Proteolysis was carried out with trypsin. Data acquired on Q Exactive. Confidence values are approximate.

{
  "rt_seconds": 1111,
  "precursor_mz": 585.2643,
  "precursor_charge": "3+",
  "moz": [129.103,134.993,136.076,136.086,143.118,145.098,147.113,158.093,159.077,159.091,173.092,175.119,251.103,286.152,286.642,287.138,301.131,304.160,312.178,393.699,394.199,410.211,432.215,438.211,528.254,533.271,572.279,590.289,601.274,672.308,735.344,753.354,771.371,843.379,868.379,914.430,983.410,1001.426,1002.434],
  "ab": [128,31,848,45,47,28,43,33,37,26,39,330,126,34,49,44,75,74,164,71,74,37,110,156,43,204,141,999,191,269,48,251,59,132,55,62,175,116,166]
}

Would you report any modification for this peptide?
No modification to report.

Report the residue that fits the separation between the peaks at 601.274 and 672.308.
Observed difference: 71.034. Matching residue: alanine (A). Residue mass: 71.037.

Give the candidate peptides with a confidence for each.
1. ATQHYAVDDYGTQER [99%]

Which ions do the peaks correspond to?
175.119: y1
304.160: y2
432.215: y3
533.271: y4
590.289: y5
753.354: y6
868.379: y7
983.410: y8
173.092: b2
438.211: b4
601.274: b5
672.308: b6
771.371: b7
1001.426: b9
158.093: y1-NH3
286.152: y2-H2O
287.138: y2-NH3
572.279: y5-H2O
286.642: y5-H2O^2
735.344: y6-H2O
145.098: a2
159.077: int(GT)
301.131: int(HY)
136.076: Y immonium

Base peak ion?
Assignment for m/z 590.289: y5, i.e. the last 5 residues (GTQER), charge 1+.

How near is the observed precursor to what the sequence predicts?
The mass error is +0.4 ppm, as the calculated m/z is 585.2641.